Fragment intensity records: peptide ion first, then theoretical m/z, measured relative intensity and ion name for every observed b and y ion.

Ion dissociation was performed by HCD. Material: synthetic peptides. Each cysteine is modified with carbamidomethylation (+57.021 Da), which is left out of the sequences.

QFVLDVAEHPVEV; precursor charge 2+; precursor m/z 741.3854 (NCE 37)
118.086 12 y1
247.129 17 y2
276.134 100 b2
346.197 8 y3
375.203 71 b3
443.250 96 y4
580.309 38 y5
780.389 29 y7
879.457 29 y8
994.484 43 y9
1107.568 33 y10
1206.636 17 y11

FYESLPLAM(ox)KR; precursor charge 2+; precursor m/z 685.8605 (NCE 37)
175.119 28 y1
303.214 8 y2
311.139 57 b2
366.215 17 y6(2+)
422.757 2 y7(2+)
440.182 13 b3
450.249 2 y3
521.286 9 y4
527.214 8 b4
530.795 1 y9(2+)
634.370 8 y5
731.423 100 y6
844.507 7 y7
931.539 19 y8
1060.582 14 y9
1223.645 2 y10

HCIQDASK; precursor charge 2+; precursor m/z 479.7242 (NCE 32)
147.113 41 y1
234.145 44 y2
298.097 63 b2
305.182 44 y3
411.181 26 b3
654.266 56 b5
661.352 44 y6
821.382 100 y7

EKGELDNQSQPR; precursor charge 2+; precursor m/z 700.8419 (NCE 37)
175.119 6 y1
258.145 7 b2
272.172 42 y2
315.166 8 b3
365.186 1 y6(2+)
400.230 8 y3
444.209 5 b4
487.262 23 y4
557.293 1 b5
615.321 16 y5
636.321 19 y11(2+)
672.320 2 b6
729.364 65 y6
844.391 59 y7
957.475 50 y8
1086.517 16 y9
1143.539 100 y10

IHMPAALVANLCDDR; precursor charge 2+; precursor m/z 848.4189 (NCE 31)
175.119 10 y1
251.150 69 b2
290.146 10 y2
382.191 60 b3
621.318 1 b6
657.827 3 y12(2+)
678.288 2 y5
734.402 2 b7
792.331 5 y6
863.368 11 y7
962.436 10 y8
1075.520 9 y9
1146.557 6 y10
1217.594 5 y11
1314.647 100 y12
1445.688 33 y13

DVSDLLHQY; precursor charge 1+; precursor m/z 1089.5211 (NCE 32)
215.103 25 b2
302.135 6 b3
310.140 15 y2
417.162 55 b4
447.199 100 y3
530.246 52 b5
560.283 14 y4
643.330 25 b6
673.367 6 y5
780.389 41 b7
788.394 4 y6
875.426 6 y7
908.447 45 b8
974.494 4 y8

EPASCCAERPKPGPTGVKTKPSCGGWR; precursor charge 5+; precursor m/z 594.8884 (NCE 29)
175.119 13 y1
227.103 7 b2
392.870 13 y10(3+)
410.182 78 y7(2+)
418.220 5 y3
425.892 9 y11(3+)
444.900 15 y12(3+)
474.229 6 y8(2+)
475.241 27 y4
510.933 21 y14(3+)
524.753 25 y9(2+)
562.291 100 y16(3+)
588.801 71 y10(2+)
635.272 21 y5
637.340 24 y18(3+)
638.335 10 y11(2+)
666.846 20 y12(2+)
689.374 16 y19(3+)
717.370 9 y13(2+)
722.304 13 y6
732.388 9 y20(3+)
756.067 13 y21(3+)
765.896 8 y14(2+)
794.407 9 y15(2+)
809.411 21 y22(3+)
819.357 72 y7
842.933 35 y16(2+)

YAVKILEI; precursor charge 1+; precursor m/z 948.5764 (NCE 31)
235.108 60 b2
334.176 44 b3
374.229 3 y3
462.271 37 b4
575.355 100 b5
615.408 23 y5
688.439 50 b6
714.476 7 y6
817.482 27 b7

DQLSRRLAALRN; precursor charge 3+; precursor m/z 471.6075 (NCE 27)
133.061 75 y1
244.093 100 b2
289.162 7 y2
357.177 11 b3
378.709 66 b6(2+)
402.246 18 y3
407.256 24 y7(2+)
435.251 10 b7(2+)
470.770 10 b8(2+)
473.283 51 y4
485.307 10 y8(2+)
506.288 21 b9(2+)
528.823 8 y9(2+)
544.320 52 y5
562.830 39 b10(2+)
585.365 21 y10(2+)
600.310 16 b5
657.404 41 y6

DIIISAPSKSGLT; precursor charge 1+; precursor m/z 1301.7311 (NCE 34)
229.118 72 b2
342.202 91 b3
377.203 1 y4
455.286 17 b4
505.298 26 y5
542.318 27 b5
592.330 9 y6
613.356 7 b6
689.383 100 y7
760.420 20 y8
847.452 13 y9
960.536 6 y10
1012.567 8 b10
1069.589 7 b11
1073.620 3 y11
1182.673 4 b12

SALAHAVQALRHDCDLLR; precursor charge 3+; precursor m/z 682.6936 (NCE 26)
159.076 7 b2
175.119 21 y1
272.160 27 b3
343.198 15 b4
401.287 7 y3
480.257 17 b5
676.345 33 y5
685.868 7 b13(2+)
698.859 17 y11(2+)
748.394 39 y12(2+)
783.912 83 y13(2+)
823.397 15 b15(2+)
852.442 100 y14(2+)
887.960 49 y15(2+)
944.502 26 y16(2+)

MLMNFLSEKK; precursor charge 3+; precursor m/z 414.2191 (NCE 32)
147.113 19 y1
245.132 42 b2
275.208 51 y2
376.172 6 b3
376.221 3 y6(2+)
404.250 10 y3
433.243 6 y7(2+)
490.215 10 b4
491.282 100 y4
498.763 8 y8(2+)
604.366 42 y5
637.284 9 b5
751.435 37 y6
865.478 55 y7
996.518 14 y8

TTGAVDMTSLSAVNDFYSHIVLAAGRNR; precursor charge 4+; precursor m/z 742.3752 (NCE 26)
175.119 9 y1
286.175 4 y8(3+)
430.230 8 b5
452.921 3 y12(3+)
502.284 4 y4
545.257 5 b6
578.301 21 y15(3+)
597.347 13 y11(2+)
611.324 20 y16(3+)
635.003 15 y17(3+)
664.013 22 y18(3+)
676.297 8 b7
678.878 26 y12(2+)
701.708 14 y19(3+)
730.719 22 y20(3+)
752.413 31 y13(2+)
764.401 33 y21(3+)
808.081 11 y22(3+)
809.926 35 y14(2+)
846.424 19 y23(3+)
866.948 100 y15(2+)
916.482 58 y16(2+)
952.000 31 y17(2+)
995.516 65 y18(2+)
1052.058 14 y19(2+)
1095.574 20 y20(2+)
1146.098 17 y21(2+)

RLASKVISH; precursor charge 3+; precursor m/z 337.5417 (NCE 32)
156.077 100 y1
243.109 57 y2
270.192 10 b2
328.216 4 b6(2+)
341.230 18 b3
356.193 21 y3
428.262 23 b4
455.261 10 y4
556.357 27 b5